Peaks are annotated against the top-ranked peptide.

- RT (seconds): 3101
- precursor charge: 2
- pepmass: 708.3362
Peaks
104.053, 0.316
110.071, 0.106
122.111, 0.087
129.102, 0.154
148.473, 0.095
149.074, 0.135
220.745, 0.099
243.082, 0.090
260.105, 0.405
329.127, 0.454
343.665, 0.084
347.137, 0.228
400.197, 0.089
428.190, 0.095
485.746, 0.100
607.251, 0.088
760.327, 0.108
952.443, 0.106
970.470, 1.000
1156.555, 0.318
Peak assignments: 760.327 = y6, 970.470 = y8 +PL, 485.746 = y8++, 1156.555 = y10 +SV, 260.105 = b2 +MQ, 347.137 = b3 +S, 129.102 = y1-H2O, 952.443 = y8-H2O, 243.082 = b2-NH3, 329.127 = b3-H2O, 428.190 = b4-H2O, 104.053 = imm. M, 110.071 = imm. H
What it could be:
1. MQSVPLSEEMHK: 90%
Modified residues: none | Elemental formula: C59H98N16O20S2 | Calculated monoisotopic mass: 1414.6585 Da | Mass error: -0.4 ppm | Backbone bonds with an ion: 4 of 11 | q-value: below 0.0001 | Protein match: L-lysine 2,3-aminomutase (BATR1942_08565, A0ABM5LXL8) | Neutral mass: 1414.658 Da | Stretches of unproven order: M1-Q2, P5-L6, S7-K12

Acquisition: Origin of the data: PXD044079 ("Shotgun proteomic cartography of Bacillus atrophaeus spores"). Organism of origin: Bacillus atrophaeus ATCC 9372. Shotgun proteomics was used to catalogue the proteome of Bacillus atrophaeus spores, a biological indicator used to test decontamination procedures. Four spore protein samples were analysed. Experimental condition: strain: ATCC 9372; material: spores; extract: SDS-PAGE single band, trypsin digest. Protein digestion was performed with trypsin. Tandem mass spectra were obtained on Q Exactive HF.